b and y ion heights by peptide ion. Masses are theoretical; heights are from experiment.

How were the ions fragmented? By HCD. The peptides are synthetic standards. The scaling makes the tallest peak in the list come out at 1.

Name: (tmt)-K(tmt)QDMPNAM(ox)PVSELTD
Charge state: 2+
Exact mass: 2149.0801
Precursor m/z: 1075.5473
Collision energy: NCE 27
235.092|0.05 "y_2"
564.251|0.06 "y_5"
587.428|0.09 "b_1"
622.347|0.15 "b_7++"
695.865|0.89 "b_8++"
715.487|0.05 "b_2"
744.391|0.08 "b_9++"
760.372|0.59 "y_7"
793.925|1.00 "b_10++"
830.514|0.69 "b_3"
837.441|0.31 "b_11++"
901.963|0.90 "b_12++"
907.408|0.04 "y_8"
958.505|0.95 "b_13++"
961.554|0.41 "b_4"
1009.029|0.54 "b_14++"
1172.650|0.09 "b_6"
1189.541|0.12 "y_11"
1243.687|0.18 "b_7"
1320.581|0.13 "y_12"
1390.722|0.41 "b_8"
1586.844|0.04 "b_10"

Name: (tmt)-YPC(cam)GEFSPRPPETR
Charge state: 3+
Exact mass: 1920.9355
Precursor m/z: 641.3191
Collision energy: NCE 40
175.119|0.89 "y_1"
276.167|1.00 "y_2"
300.161|0.08 "y_5++"
393.234|0.82 "b_1"
426.738|0.07 "y_7++"
470.254|0.04 "y_8++"
490.286|0.03 "b_2"
502.262|0.16 "y_4"
543.788|0.22 "y_9++"
599.315|0.80 "y_5"
636.820|0.06 "y_11++"
650.317|0.14 "b_3"
662.321|0.07 "b_9++"
707.338|0.26 "b_4"
710.848|0.04 "b_10++"
716.836|0.06 "y_12++"
765.362|0.49 "y_13++"
823.895|0.08 "b_12++"
836.381|0.53 "b_5"
852.469|0.06 "y_7"
874.419|0.05 "b_13++"
983.449|0.08 "b_6"

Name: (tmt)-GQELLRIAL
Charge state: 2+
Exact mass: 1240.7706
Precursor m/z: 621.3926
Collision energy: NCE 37
132.102|0.09 "y_1"
203.139|0.22 "y_2"
287.192|0.17 "b_1"
316.223|0.03 "y_3"
415.250|0.19 "b_2"
463.785|1.00 "b_6++"
472.324|0.09 "y_4"
520.327|0.15 "b_7++"
544.293|0.73 "b_3"
555.845|0.24 "b_8++"
585.408|0.12 "y_5"
657.377|0.85 "b_4"
698.492|0.22 "y_6"
770.461|0.26 "b_5"
827.535|0.07 "y_7"
926.562|0.01 "b_6"
955.594|0.07 "y_8"

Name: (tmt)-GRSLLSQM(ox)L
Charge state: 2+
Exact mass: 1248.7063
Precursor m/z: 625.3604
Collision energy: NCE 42
132.102|0.22 "y_1"
279.137|0.16 "y_2"
287.192|0.07 "b_1"
322.208|0.15 "b_4++"
378.750|0.21 "b_5++"
422.266|0.45 "b_6++"
443.293|0.09 "b_2"
486.295|1.00 "b_7++"
530.325|0.07 "b_3"
559.813|0.04 "b_8++"
643.409|0.10 "b_4"
756.493|0.10 "b_5"
843.525|0.17 "b_6"
971.584|0.12 "b_7"

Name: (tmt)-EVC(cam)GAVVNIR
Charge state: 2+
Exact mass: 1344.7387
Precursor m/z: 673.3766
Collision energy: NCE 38
175.119|0.93 "y_1"
288.203|0.15 "y_2"
359.213|1.00 "b_1"
402.246|0.09 "y_3"
458.281|0.28 "b_2"
501.314|0.10 "y_4"
600.383|0.06 "y_5"
618.312|0.14 "b_3"
671.420|0.07 "y_6"
675.333|0.28 "b_4"
728.441|0.18 "y_7"
746.370|0.73 "b_5"
845.439|0.55 "b_6"
888.472|0.29 "y_8"
944.507|0.19 "b_7"
987.540|0.33 "y_9"
1058.550|0.20 "b_8"
1171.634|0.06 "b_9"

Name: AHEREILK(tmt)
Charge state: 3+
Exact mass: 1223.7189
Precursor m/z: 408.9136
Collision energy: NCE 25
209.103|0.27 "b_2"
245.184|0.03 "y_2++"
247.627|0.02 "b_4++"
312.148|0.12 "b_5++"
338.146|0.01 "b_3"
368.690|0.16 "b_6++"
376.276|0.40 "y_1"
425.233|0.08 "b_7++"
444.297|0.12 "y_5++"
489.360|0.28 "y_2"
508.819|1.00 "y_6++"
577.348|0.18 "y_7++"
602.444|0.03 "y_3"
623.290|0.05 "b_5"
731.486|0.02 "y_4"
736.374|0.08 "b_6"